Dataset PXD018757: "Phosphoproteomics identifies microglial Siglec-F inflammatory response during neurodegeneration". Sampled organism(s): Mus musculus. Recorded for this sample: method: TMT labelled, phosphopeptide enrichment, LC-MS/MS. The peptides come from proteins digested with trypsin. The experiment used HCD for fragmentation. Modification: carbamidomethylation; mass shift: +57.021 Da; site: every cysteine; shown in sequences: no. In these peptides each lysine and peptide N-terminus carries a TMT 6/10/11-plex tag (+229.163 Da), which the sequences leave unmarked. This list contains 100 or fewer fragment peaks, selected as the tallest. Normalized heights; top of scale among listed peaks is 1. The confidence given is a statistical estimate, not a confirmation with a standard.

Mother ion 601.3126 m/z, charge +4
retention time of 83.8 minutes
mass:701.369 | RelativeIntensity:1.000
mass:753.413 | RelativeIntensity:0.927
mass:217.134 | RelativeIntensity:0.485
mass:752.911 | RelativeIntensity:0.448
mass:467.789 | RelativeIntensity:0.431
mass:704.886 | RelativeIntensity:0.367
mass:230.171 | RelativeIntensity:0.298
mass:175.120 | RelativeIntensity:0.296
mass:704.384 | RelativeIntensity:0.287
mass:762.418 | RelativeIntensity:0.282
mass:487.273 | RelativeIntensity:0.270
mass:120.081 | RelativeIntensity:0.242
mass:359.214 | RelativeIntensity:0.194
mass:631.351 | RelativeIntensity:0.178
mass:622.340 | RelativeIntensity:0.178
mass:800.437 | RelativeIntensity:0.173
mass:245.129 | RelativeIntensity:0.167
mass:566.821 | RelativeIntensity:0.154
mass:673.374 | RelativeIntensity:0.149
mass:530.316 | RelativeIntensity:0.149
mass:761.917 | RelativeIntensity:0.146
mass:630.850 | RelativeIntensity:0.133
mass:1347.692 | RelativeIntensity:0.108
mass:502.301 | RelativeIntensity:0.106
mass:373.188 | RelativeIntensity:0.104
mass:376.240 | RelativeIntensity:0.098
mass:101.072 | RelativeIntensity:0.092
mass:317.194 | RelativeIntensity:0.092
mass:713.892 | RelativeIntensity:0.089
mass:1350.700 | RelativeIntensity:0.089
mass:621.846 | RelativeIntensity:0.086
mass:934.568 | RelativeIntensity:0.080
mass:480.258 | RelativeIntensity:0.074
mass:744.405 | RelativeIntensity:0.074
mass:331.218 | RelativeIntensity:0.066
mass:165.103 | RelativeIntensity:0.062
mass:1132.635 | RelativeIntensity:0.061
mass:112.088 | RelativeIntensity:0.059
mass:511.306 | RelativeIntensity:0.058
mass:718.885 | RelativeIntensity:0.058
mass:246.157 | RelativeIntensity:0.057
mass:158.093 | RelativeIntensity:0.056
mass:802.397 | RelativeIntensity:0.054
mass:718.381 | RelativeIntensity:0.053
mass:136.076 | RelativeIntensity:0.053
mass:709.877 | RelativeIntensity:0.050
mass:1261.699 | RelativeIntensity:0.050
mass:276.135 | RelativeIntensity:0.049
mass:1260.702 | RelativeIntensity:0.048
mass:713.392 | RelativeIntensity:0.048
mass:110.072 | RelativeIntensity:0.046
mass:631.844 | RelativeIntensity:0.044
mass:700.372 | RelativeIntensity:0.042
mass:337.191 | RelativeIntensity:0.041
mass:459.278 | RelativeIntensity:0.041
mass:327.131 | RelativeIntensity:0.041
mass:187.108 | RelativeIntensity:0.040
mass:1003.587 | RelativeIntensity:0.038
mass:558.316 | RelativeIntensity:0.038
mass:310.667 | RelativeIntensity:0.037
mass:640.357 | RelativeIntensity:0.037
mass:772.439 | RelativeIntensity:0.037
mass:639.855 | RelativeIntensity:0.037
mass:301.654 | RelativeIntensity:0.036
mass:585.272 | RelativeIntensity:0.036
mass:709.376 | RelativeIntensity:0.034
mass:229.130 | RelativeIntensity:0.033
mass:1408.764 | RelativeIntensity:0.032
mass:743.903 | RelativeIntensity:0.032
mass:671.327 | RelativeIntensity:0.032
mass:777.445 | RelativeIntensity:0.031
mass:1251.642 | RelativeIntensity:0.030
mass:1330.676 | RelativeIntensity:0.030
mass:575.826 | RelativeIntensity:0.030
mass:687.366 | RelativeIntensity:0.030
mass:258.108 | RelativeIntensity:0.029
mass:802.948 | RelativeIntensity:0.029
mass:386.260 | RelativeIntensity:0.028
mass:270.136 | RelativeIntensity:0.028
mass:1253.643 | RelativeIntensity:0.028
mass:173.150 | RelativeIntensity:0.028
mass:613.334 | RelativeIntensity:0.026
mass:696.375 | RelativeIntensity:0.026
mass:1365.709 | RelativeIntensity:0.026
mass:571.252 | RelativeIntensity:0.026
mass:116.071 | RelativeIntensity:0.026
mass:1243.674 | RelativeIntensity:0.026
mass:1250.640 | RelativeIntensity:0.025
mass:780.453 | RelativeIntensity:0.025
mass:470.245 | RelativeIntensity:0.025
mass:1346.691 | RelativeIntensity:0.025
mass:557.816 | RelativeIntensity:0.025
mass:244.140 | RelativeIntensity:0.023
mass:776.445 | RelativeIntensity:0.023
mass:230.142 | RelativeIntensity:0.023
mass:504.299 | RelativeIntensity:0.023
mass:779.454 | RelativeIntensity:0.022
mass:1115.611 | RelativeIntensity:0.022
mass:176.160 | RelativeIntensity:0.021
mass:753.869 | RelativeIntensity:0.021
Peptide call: EQDVVPFQES[+79.9663]PKYAAR, probability 99%
Formula: C99[13C]8H167N24[15N]2O34P; Calculated mass: 2401.2085 Da; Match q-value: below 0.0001; Taxon: Mus musculus; Measured neutral mass: 2401.221 Da; Order taken from the database: D3-V4, P6-S10, P11-K12
Interpreted peaks: 175.120 y1, 246.157 y2, 317.194 y3, 480.258 y4, 934.568 y6, 467.789 y6^2+, 359.214 b1, 487.273 b2, 701.369 b4, 800.437 b5, 158.093 y1-17, 229.130 y2-17, 1003.587 y7-98, 502.301 y7-98^2+, 1132.635 y8-98, 566.821 y8-98^2+, 1260.702 y9-98, 630.850 y9-98^2+, 671.327 y9-17^2+, 704.384 y10-98^2+, 752.911 y11-98^2+, 470.245 b2-17, 585.272 b3-17, 331.218 a1, 459.278 a2, 673.374 a4, 772.439 a5, 217.134 int(PF-28), 245.129 int(PF), 258.108 int(QE), 276.135 int(FQ), 373.188 int(PFQ), 101.072 immonium Q, 112.088 immonium R-17, 120.081 immonium F, 136.076 immonium Y, 230.171 tag ion, 631.351 y9-98^2+ 13C, 704.886 y10-98^2+ 13C, 1261.699 y9-98 13C